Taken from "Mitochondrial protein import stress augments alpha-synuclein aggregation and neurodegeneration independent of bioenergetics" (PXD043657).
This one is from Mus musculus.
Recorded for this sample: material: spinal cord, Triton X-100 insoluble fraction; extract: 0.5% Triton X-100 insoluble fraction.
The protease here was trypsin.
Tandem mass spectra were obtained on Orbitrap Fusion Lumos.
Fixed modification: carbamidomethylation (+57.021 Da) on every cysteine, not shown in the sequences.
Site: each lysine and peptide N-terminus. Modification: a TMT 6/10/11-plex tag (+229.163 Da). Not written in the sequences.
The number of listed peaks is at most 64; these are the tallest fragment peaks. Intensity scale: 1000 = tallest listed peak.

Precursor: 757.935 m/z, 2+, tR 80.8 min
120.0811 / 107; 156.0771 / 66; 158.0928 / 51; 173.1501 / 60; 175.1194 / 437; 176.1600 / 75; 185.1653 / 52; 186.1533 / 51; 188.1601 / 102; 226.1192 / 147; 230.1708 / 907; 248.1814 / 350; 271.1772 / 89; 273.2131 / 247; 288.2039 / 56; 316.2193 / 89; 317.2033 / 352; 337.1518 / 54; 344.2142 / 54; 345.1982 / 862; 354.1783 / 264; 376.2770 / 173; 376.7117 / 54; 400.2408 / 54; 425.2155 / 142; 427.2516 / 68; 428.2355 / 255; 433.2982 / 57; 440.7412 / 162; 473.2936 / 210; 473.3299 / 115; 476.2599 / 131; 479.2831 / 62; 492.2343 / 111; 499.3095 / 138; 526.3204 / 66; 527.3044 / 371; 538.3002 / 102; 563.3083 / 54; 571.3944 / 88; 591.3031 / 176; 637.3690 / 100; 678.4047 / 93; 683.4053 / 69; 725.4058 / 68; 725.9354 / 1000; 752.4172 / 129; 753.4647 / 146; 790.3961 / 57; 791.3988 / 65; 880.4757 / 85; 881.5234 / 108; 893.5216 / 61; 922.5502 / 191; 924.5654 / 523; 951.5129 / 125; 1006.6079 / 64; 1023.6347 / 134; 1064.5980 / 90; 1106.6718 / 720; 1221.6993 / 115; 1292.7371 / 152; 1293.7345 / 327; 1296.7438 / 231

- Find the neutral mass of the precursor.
  Applying (m/z − 1.00728) × 2 yields 1513.855 Da.

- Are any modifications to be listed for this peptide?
  Yes. Mods: deamidation on N1 and oxidation on M2.

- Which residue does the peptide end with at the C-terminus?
  Arginine, R.

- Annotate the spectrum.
  175.1194 = y1 +R; 288.2039 = y2 +I; 571.3944 = y5 +ALV; 924.5654 = y8 +PQQ; 1023.6347 = y9 +V; 345.1982 = b1 +N(+0.98); 492.2343 = b2 +M(+15.99); 591.3031 = b3 +V; 158.0928 = y1-NH3; 271.1772 = y2-NH3; 1006.6079 = y9-NH3; 1106.6718 = y10-CH4SO; 428.2355 = b2-CH4SO; 527.3044 = b3-CH4SO; 752.4172 = b5-CH4SO; 880.4757 = b6-CH4SO; 951.5129 = b7-CH4SO; 1064.5980 = b8-CH4SO; 317.2033 = a1; 563.3083 = a3; 725.9354 = precursor-CH4SO(2+); 354.1783 = int. PQQ; 425.2155 = int. PQQA; 538.3002 = int. PQQAL; 637.3690 = int. PQQALV; 230.1708 = whole tag

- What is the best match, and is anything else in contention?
  N(+0.98)M(+15.99)VPQQALVIR
P(correct): 99%
Lower-ranked matches: none in contention

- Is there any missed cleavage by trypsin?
  It has none.

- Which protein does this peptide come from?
  Sodium/potassium-transporting ATPase subunit alpha-1 (Atp1a1, Q8VDN2), residues 163 to 173; it is shared, with other genes numbering 3.

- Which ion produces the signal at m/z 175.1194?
  The peak at m/z 175.1194 comes from y1, that is, the last residue (R), charge 1+.